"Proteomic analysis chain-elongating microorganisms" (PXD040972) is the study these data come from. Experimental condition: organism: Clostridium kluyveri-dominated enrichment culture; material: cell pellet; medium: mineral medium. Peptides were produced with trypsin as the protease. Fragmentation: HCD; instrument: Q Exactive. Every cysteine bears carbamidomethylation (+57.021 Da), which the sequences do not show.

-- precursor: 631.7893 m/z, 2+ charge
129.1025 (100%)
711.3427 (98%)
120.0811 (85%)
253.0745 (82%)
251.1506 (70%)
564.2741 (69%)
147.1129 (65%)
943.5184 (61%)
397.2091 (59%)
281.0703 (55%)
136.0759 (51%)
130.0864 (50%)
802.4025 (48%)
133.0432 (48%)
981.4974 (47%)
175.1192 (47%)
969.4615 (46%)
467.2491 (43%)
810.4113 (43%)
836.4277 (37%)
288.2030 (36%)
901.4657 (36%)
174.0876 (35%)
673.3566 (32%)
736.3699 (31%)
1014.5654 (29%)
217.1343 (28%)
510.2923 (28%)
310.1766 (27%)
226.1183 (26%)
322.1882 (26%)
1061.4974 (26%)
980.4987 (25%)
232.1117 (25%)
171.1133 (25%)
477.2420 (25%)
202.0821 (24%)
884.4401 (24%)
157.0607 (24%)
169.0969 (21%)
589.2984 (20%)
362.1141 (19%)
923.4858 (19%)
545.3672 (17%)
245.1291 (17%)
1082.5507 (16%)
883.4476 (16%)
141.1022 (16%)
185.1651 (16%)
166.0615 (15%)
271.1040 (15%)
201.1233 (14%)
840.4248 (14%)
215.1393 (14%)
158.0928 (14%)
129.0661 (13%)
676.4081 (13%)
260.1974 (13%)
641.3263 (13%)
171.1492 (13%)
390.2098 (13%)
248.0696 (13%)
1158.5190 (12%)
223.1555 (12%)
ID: unassigned
Precursor neutral mass: 1261.564 Da